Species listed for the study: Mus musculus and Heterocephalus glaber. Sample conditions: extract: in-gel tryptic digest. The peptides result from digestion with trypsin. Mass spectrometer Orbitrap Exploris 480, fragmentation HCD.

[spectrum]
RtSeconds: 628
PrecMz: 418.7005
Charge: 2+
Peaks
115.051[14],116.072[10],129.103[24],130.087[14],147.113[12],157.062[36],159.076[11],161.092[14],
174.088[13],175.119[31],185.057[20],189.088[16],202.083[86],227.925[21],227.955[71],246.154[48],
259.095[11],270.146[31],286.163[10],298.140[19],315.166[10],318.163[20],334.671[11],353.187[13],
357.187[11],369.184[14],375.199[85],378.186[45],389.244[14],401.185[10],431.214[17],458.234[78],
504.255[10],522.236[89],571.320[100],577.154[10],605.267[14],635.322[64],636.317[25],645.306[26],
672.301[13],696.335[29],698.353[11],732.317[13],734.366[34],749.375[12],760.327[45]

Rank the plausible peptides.
1. SNLM[+15.9949]EAR (99%)

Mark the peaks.
y1 at 175.119; y2 at 246.154; y3 at 375.199; y4 at 522.236; y5 at 635.322; y5^2 at 318.163; b2 at 202.083; b3 at 315.166; y3-H2O at 357.187; y4-CH4SO at 458.234; y5-CH4SO at 571.320; y5-CH4SO^2 at 286.163; b2-NH3 at 185.057; b3-NH3 at 298.140; a2 at 174.088

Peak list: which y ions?
y1, y2, y3, y4 and y5.

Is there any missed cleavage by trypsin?
No missed cleavages.